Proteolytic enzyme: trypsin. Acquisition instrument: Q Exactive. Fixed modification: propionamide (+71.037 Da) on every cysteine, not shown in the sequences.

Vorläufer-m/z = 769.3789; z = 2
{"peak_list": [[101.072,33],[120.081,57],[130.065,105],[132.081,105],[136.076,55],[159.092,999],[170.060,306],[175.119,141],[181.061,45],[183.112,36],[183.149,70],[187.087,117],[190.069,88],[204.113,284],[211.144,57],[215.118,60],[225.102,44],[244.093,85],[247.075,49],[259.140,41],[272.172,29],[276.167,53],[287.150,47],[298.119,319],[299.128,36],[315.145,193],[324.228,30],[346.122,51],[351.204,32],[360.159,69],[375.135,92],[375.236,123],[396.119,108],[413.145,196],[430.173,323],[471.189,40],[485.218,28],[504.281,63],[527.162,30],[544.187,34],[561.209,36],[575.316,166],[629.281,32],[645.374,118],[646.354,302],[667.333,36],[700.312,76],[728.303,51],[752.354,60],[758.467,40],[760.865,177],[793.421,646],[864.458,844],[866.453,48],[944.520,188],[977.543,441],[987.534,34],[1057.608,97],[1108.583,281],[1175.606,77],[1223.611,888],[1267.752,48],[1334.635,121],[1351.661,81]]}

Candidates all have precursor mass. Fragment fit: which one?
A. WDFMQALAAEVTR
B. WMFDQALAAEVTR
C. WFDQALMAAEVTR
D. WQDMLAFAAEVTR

Choice D, WQDMLAFAAEVTR. Matched fragment ions of the b and y series: 7 for A, 7 for B, 7 for C and 15 for D.

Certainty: very strong
Assigned peaks:
ion	m/z
y1	175.12
y2	276.17
y3	375.24
y4	504.28
y5	575.32
y6	646.35
y7	793.42
y8	864.46
y9	977.54
y10	1108.58
y11	1223.61
y12	1351.66
b2	315.15
b3	430.17
b4	561.21
y2-NH3	259.14
y12-NH3	1334.64
y12-H2O(2+)	667.33
b2-NH3	298.12
b3-NH3	413.15
b4-NH3	544.19
b6-NH3	728.30
a2	287.15
precursor-NH3(2+)	760.87
internal QD	244.09
internal DM	247.08
internal DML	360.16
internal QDM	375.14
immonium Q	101.07
immonium F	120.08
immonium W	159.09